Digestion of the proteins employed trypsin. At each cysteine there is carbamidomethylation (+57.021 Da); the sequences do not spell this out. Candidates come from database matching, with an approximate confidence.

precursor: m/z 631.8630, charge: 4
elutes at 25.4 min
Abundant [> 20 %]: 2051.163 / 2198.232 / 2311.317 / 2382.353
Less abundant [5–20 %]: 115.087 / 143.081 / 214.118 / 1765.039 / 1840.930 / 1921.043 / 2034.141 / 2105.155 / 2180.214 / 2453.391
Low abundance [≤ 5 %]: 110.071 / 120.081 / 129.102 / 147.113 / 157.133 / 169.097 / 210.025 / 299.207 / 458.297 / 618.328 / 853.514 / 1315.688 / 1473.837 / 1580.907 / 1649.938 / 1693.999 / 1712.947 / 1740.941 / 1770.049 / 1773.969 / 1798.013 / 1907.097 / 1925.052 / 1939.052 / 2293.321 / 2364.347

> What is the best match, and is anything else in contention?
AAAIFPRPVQGPLRPVVHCPTIK (near certain, 99%)

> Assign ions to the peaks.
  110.071 immonium H
  115.087 a2
  120.081 immonium F
  129.102 y1-H2O
  143.081 b2
  147.113 y1
  214.118 b3
  458.297 y4
  618.328 y5
  1473.837 y13
  1770.049 b17
  1798.013 y16
  1907.097 b18
  2034.141 y18-NH3
  2051.163 y18
  2180.214 y19-H2O
  2198.232 y19
  2293.321 y20-H2O
  2311.317 y20
  2364.347 y21-H2O
  2382.353 y21
  2453.391 y22

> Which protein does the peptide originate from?
60S ribosomal protein L13 (ACA1_059460, L8GVI2), residues 42 to 64.